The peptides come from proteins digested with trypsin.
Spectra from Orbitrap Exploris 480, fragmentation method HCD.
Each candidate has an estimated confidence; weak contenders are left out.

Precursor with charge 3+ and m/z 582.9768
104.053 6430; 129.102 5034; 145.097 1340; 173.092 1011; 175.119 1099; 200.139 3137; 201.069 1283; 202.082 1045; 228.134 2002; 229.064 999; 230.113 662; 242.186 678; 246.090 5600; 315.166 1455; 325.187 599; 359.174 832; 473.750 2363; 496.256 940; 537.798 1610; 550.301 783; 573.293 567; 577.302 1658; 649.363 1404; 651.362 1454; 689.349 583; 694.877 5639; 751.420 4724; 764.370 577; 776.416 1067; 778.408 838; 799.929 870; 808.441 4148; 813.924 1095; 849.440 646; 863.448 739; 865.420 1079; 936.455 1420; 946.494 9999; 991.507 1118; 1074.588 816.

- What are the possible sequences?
  1. MNLSNLKPAEGSTKTR - 99%

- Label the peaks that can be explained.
  946.494	y9
104.053	immonium M
694.877	y13^2
246.090	b2
751.420	y14^2
808.441	y15^2
200.139	internal NL-CO
473.750	y9^2
228.134	internal NL
577.302	precursor-NH3^3
537.798	y10^2
315.166	internal NLS
651.362	y12^2
649.363	y6
175.119	y1
202.082	internal SN
229.064	b2-NH3
799.929	y15-NH3^2
778.408	y7
359.174	b3
1074.588	y10
242.186	internal LK
849.440	y8
325.187	y6^2

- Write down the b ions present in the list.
  b2 and b3.

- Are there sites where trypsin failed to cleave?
  After K14; 1 in total.

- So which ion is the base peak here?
  The ion at m/z 946.494 is y9, corresponding to the last 9 residues (PAEGSTKTR), charge 1+.

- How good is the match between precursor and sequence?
  The calculated value is m/z 582.9771, and the resulting error is -0.5 ppm.